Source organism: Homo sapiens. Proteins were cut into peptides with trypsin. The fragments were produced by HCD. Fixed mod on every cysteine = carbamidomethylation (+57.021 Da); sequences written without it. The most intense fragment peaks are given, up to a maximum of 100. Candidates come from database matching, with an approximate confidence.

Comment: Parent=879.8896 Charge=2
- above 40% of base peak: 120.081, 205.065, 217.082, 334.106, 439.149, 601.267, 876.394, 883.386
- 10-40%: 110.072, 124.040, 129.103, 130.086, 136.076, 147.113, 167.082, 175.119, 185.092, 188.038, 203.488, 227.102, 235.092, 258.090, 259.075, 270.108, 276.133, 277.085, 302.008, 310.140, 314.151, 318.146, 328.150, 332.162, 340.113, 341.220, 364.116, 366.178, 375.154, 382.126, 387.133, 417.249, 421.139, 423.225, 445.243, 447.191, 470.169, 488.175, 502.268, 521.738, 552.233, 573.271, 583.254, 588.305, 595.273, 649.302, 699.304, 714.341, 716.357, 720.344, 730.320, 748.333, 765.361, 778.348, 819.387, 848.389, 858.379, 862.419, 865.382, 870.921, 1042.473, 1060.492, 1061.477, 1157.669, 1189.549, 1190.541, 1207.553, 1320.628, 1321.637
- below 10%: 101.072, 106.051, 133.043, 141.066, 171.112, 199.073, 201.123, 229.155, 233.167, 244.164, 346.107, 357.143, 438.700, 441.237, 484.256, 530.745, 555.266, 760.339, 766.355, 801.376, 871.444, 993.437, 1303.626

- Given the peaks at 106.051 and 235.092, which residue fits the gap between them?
  Gap of 129.041 observed, consistent with residue mass 129.043 for glutamate (E).

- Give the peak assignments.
  int(GM[Oxidation]) at 205.07, b7 at 876.39, y2-H2O at 217.08, y8 at 883.39, int(GM[Oxidation]E) at 334.11, b5 at 601.27, imm(F) at 120.08, y4 at 439.15, b6 at 748.33, b3 at 387.13, b5-H2O at 583.25, b4 at 488.18, y4-H2O at 421.14, y3 at 382.13, y5 at 552.23, y2 at 235.09, a5 at 573.27, int(M[Oxidation]E) at 277.09, b4-H2O at 470.17, int(PSF) at 332.16, y8-CH4SO at 819.39, b10 at 1207.55, int(IGM[Oxidation]E) at 447.19, b7-H2O at 858.38, int(PSFI) at 445.24, b9-H2O at 1042.47, b6-H2O at 730.32, int(PE) at 227.10, int(PSFIG) at 502.27, int(PETLFQ) at 716.36, int(PS-H2O) at 167.08, int(PSF-H2O) at 314.15, y4-CH4SO at 375.15, int(PET-H2O) at 310.14, y3-H2O at 364.12, int(IGM[Oxidation]) at 318.15, int(PSFIGM[Oxidation]) at 649.30, int(PS) at 185.09, b9 at 1060.49, b2 at 258.09, b11 iso1 at 1321.64, int(M[Oxidation]E-H2O) at 259.08, y6 at 699.30, y8-H2O at 865.38, int(FQ) at 276.13, int(PETLF) at 588.31, b10-H2O at 1189.55, int(PET) at 328.15, b11 at 1320.63, int(IG) at 171.11, int(PETL) at 441.24, a1 at 133.04, y1 at 106.05, imm(Q) at 101.07, y9-H2O at 993.44

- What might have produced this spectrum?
  CPETLFQPSFIGM[Oxidation]ES
Conf.: 99%

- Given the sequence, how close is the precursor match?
  The calculated m/z equals 879.8893; accordingly, the error equals +0.3 ppm.